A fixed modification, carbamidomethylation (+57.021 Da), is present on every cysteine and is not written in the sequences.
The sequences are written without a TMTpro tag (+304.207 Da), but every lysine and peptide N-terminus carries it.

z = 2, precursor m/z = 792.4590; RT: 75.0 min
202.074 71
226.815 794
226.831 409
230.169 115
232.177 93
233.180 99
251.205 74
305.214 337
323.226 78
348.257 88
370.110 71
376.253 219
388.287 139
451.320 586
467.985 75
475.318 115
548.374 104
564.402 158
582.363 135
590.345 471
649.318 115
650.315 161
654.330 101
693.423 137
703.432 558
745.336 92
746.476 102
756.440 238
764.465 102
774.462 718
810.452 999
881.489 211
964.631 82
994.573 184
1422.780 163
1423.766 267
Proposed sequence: AVDLAPMMK, 99%
Calculated mass: 1582.9072 Da
Error: -2.4 ppm
Bonds covered: 7 of 8
Species: Bdellovibrio bacteriovorus
Identified fragments: 305.214 -> whole tag; 348.257 -> a1; 376.253 -> b1; 451.320 -> y1; 475.318 -> b2; 582.363 -> y2; 590.345 -> b3; 703.432 -> b4; 746.476 -> a5; 774.462 -> b5; 810.452 -> y4; 881.489 -> y5; 994.573 -> y6

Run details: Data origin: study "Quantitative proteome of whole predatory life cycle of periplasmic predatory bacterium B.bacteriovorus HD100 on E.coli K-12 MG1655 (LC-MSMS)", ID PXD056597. Species: Bdellovibrio bacteriovorus HD100. Recorded for this sample: strain: HD100 and K-12 MG1655; material: cell pellet; genotype: wild type; medium: Ca/HEPES buffer. The proteins were cleaved with trypsin. Tandem mass spectra were obtained on Orbitrap Fusion Lumos.